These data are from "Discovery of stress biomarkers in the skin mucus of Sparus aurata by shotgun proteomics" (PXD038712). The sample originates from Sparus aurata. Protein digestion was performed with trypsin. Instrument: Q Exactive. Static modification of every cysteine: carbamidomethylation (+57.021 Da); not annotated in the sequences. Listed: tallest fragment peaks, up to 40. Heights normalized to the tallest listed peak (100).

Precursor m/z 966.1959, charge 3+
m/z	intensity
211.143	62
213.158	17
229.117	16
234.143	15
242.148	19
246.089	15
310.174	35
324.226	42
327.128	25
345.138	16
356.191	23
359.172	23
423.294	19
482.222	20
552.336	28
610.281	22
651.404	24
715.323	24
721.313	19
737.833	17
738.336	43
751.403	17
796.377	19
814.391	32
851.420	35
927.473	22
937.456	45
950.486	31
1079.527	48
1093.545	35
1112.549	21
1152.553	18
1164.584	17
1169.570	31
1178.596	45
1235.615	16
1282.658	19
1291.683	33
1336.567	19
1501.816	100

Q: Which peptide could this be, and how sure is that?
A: ESQIQEVINAGLIPILVEVLQQGDYK
Est. probability: 0.99
Lower-ranked matches: none

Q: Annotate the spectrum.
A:
ion	m/z
y2	310.174
y4	482.222
y5	610.281
y6	738.336
y7	851.420
y8	950.486
y9	1079.527
y10	1178.596
y11	1291.683
y13	1501.816
y13^2+	751.403
b3	345.138
b6	715.323
b7	814.391
b8	927.473
b10	1112.549
b11	1169.570
b12	1282.658
y6-NH3	721.313
b3-H2O	327.128
b7-H2O	796.377
b11-NH3	1152.553
int. IP	211.143
int. VI	213.158
int. EV	229.117
int. QI	242.148
int. LIP	324.226
int. INAG	356.191
int. PILV	423.294
int. PILVE	552.336
int. PILVEV	651.404
Probably mixed in: NMITGTSQADCGVLIVAAGVGEFEAGISK [z=3] - y2 234.143, b2 246.089, b3 359.172, y9 937.456, y11 1093.545, y12 1164.584, y13 1235.615